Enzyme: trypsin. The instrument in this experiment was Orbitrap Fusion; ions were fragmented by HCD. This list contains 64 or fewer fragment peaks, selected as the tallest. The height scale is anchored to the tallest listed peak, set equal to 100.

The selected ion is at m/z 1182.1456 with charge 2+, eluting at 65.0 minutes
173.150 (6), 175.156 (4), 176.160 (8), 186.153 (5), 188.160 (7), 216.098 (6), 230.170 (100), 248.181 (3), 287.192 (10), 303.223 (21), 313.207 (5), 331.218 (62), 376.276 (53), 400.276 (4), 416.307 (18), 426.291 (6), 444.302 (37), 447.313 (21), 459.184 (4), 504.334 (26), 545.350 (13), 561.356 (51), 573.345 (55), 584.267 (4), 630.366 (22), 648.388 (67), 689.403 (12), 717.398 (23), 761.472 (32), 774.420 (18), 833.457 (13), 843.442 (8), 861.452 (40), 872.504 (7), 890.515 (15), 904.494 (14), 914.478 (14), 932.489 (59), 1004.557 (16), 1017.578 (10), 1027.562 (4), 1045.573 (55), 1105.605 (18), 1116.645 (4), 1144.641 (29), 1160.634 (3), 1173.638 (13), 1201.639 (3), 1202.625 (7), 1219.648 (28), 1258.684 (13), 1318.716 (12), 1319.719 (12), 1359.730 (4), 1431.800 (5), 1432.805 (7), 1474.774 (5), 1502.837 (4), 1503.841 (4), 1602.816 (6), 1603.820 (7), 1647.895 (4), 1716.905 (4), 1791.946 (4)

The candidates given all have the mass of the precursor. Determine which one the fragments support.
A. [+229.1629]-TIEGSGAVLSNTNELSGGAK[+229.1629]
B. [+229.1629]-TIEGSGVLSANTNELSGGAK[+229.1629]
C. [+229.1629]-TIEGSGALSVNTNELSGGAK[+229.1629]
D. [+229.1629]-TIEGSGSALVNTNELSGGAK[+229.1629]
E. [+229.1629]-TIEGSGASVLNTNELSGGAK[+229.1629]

Candidate D: [+229.1629]-TIEGSGSALVNTNELSGGAK[+229.1629]. Ion matches (b and y): 20 for A, 20 for B, 22 for C, 26 for D and 22 for E.

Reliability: 99%
Fragment ions: 216.098: internal NT | 230.170: whole tag | 303.223: a1 | 331.218: b1 | 376.276: y1 | 416.307: a2 | 426.291: b2-18 | 444.302: b2 | 447.313: y2 | 459.184: internal NTNE | 504.334: y3 | 545.350: a3 | 561.356: y4 | 573.345: b3 | 630.366: b4 | 648.388: y5 | 689.403: a5 | 717.398: b5 | 761.472: y6 | 774.420: b6 | 833.457: a7 | 843.442: b7-18 | 861.452: b7 | 872.504: y7-18 | 890.515: y7 | 904.494: a8 | 914.478: b8-18 | 932.489: b8 | 1004.557: y8 | 1017.578: a9 | 1027.562: b9-18 | 1045.573: b9 | 1105.605: y9 | 1116.645: a10 | 1144.641: b10 | 1173.638: p-17^2+ | 1201.639: y10-18 | 1202.625: y10-17 | 1219.648: y10 | 1258.684: b11 | 1318.716: y11 | 1319.719: y11 isotope | 1359.730: b12 | 1431.800: y12 | 1432.805: y12 isotope | 1502.837: y13 | 1503.841: y13 isotope | 1602.816: b14 | 1603.820: b14 isotope | 1716.905: y16-17